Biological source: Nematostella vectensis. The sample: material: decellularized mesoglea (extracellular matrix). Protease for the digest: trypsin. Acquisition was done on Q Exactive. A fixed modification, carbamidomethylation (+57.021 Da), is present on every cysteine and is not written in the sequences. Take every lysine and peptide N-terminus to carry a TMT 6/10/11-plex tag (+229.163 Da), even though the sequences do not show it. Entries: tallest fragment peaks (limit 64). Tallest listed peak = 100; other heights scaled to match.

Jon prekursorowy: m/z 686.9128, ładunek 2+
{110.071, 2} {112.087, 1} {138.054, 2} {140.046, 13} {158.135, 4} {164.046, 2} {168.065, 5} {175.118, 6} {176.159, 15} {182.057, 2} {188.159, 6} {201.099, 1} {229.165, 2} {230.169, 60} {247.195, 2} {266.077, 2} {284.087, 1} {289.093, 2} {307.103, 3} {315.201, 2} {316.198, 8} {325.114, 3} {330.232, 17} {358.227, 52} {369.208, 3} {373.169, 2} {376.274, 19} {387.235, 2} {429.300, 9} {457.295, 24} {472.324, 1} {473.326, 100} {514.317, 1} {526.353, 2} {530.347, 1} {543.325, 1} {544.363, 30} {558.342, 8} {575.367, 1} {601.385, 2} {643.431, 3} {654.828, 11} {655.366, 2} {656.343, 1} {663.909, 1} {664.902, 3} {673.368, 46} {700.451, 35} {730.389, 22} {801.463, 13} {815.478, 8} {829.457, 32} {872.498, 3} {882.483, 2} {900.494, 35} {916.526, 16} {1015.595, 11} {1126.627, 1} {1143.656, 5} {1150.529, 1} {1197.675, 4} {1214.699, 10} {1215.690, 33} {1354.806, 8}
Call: QVTN[+0.9840]GVAPK
Confidence: 0.99
Modifications: deamidation on N4
Calculated mass: 1371.8128 Da
Error: -1.2 ppm
Measured neutral mass: 1371.811 Da
Order taken from the database: none
Labelled peaks: 230.169 whole tag, 330.232 a1, 358.227 b1, 373.169 internal VTN[+0.9840]G, 376.274 y1, 429.300 a2, 457.295 b2, 473.326 y2, 526.353 y3-H2O, 530.347 a3, 544.363 y3, 558.342 b3, 643.431 y4, 656.343 b4-NH3, 673.368 b4, 700.451 y5, 730.389 b5, 801.463 a6, 815.478 y6, 829.457 b6, 872.498 a7, 882.483 b7-H2O, 900.494 b7, 916.526 y7, 1015.595 y8